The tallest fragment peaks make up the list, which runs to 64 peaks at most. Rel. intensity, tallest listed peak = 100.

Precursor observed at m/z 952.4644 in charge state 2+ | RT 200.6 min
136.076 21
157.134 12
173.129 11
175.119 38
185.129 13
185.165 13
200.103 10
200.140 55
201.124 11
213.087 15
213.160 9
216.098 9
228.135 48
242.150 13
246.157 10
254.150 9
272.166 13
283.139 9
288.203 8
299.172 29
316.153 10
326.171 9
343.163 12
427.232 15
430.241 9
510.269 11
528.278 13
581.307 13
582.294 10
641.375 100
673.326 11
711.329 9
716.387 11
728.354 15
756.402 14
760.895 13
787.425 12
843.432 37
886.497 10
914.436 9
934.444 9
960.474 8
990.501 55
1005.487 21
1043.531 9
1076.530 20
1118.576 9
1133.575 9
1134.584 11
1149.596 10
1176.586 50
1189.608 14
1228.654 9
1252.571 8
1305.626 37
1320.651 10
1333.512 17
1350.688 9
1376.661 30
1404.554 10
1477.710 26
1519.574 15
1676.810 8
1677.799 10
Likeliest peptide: [+57.0215]-GLAQTAEWFSDPANLAR
How sure: likely
Fragment matches:
| m/z | ion |
|---|---|
| 157.134 | internal LA-CO |
| 175.119 | y_1 |
| 185.129 | internal LA |
| 200.103 | internal AQ |
| 200.140 | a_2 |
| 213.087 | internal DP |
| 228.135 | b_2 |
| 246.157 | y_2 |
| 283.139 | internal PAN |
| 299.172 | b_3 |
| 427.232 | b_4 |
| 510.269 | b_5-H2O |
| 528.278 | b_5 |
| 581.307 | b_6-H2O |
| 582.294 | b_6-NH3 |
| 641.375 | y_6 |
| 711.329 | b_7-NH3 |
| 728.354 | b_7 |
| 756.402 | y_7 |
| 843.432 | y_8 |
| 914.436 | b_8 |
| 990.501 | y_9 |
| 1176.586 | y_10 |
| 1305.626 | y_11 |
| 1376.661 | y_12 |
| 1477.710 | y_13 |
| 1676.810 | y_15 |
| 1677.799 | y_15 M+1 |

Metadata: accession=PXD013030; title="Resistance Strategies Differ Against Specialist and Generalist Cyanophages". The sample: organism: Synechococcus; treatment: cyanophage infection. Protease for the digest: trypsin. Spectra were acquired by HCD fragmentation; the instrument was Q Exactive.